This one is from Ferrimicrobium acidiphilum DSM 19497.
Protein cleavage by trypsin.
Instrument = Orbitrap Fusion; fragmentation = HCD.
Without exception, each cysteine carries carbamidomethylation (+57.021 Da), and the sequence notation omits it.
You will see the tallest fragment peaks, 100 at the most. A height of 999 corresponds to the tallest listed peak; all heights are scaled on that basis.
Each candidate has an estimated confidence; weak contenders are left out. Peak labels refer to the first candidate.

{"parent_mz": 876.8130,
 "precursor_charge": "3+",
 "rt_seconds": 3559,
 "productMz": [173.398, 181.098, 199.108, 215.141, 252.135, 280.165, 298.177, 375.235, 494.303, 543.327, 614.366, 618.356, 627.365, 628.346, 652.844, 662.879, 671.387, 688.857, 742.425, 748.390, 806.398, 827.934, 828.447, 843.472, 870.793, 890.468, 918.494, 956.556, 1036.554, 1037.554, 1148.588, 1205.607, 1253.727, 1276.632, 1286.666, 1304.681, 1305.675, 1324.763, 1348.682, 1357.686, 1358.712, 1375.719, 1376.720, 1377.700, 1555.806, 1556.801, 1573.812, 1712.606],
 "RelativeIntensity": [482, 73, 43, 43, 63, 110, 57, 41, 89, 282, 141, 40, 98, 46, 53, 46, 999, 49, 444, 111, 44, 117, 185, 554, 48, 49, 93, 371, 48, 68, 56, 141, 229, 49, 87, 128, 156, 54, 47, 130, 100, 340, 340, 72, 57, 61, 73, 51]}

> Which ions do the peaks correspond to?
375.235: y3 +VTR | 543.327: y5 +PA | 614.366: y6 +A | 671.387: y7 +G | 742.425: y8 +A | 843.472: y9 +T | 956.556: y10 +L | 1253.727: y13 +PTV | 627.365: y13^2+ | 1324.763: y14 +A | 662.879: y14^2+ | 215.141: b2 +LT | 748.390: b7 | 918.494: b9 +GL | 1148.588: b11 +TE | 1205.607: b12 +G | 1304.681: b13 +V | 1375.719: b14 +A | 1573.812: b16 +PT | 618.356: y13-H2O^2+ | 1286.666: b13-H2O | 1555.806: b16-H2O | 1556.801: b16-NH3 | 181.098: int. PT-H2O | 199.108: int. PT | 280.165: int. PTV-H2O | 298.177: int. PTV | 1305.675: b13 iso1 | 1376.720: b14 iso1

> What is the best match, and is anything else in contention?
LTN(+0.98)GVYVGLTEGVAPTVLTAGAPAVTR (confidence 90%)

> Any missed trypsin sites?
No missed sites.

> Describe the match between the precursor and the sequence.
The calculated m/z is 876.8130, so the error is +0.1 ppm.

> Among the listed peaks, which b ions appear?
b2, b7, b9, b11, b12, b13, b14 and b16.